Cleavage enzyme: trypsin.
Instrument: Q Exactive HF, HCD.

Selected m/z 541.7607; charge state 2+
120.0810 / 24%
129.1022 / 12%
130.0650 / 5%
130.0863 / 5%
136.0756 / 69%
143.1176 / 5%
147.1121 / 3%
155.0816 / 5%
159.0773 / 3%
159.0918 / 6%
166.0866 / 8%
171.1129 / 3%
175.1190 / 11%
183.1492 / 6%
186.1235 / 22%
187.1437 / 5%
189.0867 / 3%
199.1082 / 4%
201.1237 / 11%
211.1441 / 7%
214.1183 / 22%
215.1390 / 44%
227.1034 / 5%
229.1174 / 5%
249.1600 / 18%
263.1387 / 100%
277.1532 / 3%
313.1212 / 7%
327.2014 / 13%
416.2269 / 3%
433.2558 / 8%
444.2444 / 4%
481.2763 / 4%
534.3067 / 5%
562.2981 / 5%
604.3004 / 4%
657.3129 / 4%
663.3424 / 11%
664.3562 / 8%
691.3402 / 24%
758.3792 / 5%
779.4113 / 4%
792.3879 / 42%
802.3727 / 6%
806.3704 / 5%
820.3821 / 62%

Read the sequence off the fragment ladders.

Precursor m/z = 541.7607, charge = 2+, neutral mass = 1081.507 Da.

y series, read from the C-terminus, starting from water plus a proton (19.018):
y1 166.0866: +147.0688 = F
y2 263.1387: +97.0521 = P
y? 806.3704: +543.2317 = an unassigned stretch
From the last y ion to the intact peptide (MH+): 276.14 = possibly L/I + Y

b ladder, read from the N-terminal end, beginning with a proton (1.007):
b2 277.1532: +276.1459 = possibly L/I + Y
b3 433.2558: +156.1026 = R
b4 562.2981: +129.0423 = E
b5 691.3402: +129.0421 = E
b6 820.3821: +129.0419 = E
The whole peptide (MH+ - H2O) lies 244.12 above the last b ion, matching possibly F + P, or L/I + M

Reading, N- to C-terminus: [276.1459]REEEPF (unresolved stretches are given as masses).

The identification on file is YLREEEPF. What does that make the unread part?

YL weighs 276.147, for the gap of 276.1459.
The peptide's calculated mass is 1081.508 Da.

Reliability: 99%
Annotation: imm F = 120.08 | imm Y = 136.08 | y1 = 166.09 | internal EP-28 = 199.11 | internal EP = 227.10 | a2 = 249.16 | y2 = 263.14 | b2 = 277.15 | b3-17 = 416.23 | b3 = 433.26 | a4 = 534.31 | b4 = 562.30 | a5 = 663.34 | b5 = 691.34 | a6 = 792.39 | b6-18 = 802.37 | y6 = 806.37 | b6 = 820.38